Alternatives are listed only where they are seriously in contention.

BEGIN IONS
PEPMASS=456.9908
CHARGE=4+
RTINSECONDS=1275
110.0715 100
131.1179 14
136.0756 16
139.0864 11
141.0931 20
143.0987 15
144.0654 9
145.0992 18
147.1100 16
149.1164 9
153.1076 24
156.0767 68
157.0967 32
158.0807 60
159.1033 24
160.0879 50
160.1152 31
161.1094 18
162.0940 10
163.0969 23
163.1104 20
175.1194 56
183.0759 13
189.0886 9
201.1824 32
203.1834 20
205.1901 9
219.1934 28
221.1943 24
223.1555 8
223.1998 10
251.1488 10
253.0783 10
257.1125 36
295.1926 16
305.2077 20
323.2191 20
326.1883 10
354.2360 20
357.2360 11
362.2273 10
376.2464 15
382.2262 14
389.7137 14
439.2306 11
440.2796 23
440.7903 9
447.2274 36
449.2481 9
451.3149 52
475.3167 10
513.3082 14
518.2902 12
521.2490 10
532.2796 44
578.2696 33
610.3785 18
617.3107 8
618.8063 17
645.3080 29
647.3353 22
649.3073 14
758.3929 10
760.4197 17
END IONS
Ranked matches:
1) (itraq8)-AHHQDLGLAGSC(cam)VR, high
Modified residues: an iTRAQ 8-plex tag on the N-terminus and carbamidomethylation on C12 | Chemical formula: C69[13C]7H125N26[15N]O23S | Calculated mass: 1823.9368 Da | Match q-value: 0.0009 | Protein's organism: Penaeus vannamei
Fragment assignments: 110.0715: imm(H); 175.1194: y1; 532.2796: b7++; 447.2274: b5++; 578.2696: y5; 760.4197: b4-H2O; 376.2464: b1; 389.7137: b4++; 513.3082: b2; 649.3073: y6; 521.2490: y4

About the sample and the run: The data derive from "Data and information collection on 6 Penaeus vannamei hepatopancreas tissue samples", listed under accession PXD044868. Material from Penaeus vannamei was analysed. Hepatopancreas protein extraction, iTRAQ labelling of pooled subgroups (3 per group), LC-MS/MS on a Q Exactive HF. Experimental condition: material: hepatopancreas; treatment: white spot syndrome virus infection; time: 12 h post infection. Protein cleavage by trypsin. Instrument | Q Exactive HF.